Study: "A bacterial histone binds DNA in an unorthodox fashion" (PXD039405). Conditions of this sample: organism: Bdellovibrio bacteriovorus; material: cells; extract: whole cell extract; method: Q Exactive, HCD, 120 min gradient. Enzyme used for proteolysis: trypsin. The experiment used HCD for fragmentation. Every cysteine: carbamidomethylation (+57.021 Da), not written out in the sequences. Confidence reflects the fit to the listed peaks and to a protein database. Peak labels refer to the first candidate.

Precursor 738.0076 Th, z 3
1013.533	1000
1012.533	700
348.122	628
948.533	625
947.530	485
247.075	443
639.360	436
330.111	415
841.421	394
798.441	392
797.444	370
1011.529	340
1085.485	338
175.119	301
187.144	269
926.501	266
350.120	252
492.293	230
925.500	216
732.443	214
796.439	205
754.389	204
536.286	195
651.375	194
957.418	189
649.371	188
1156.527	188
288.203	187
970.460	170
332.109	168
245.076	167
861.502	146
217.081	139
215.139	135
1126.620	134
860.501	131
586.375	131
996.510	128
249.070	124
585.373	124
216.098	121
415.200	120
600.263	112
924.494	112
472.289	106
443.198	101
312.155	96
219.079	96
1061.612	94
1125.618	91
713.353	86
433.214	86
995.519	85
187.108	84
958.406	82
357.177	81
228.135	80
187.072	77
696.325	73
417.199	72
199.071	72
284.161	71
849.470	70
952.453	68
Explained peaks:
y1	175.119
y2	288.203
y4	492.293
y5	639.360
y6	754.389
y7	841.421
y8	970.460
y9	1085.485
y10	1156.527
b2	228.135
b3	357.177
b5	600.263
b6	713.353
b8	957.418
y8-H2O	952.453
b6-NH3	696.325
int(DES)	332.109
Interpretation: LNEDQLEDVADESDFGFLR
Certainty: confident
Other contenders: none in contention
Theoretical neutral mass: 2210.9968 Da
From protein: Penicillin-binding protein activator (B9G79_00370, A0A1Z3N3S5)
Position in protein: 105-123
Order not fixed by the main ion series: L1-N2, D4-Q5, E7-D8, G16-F17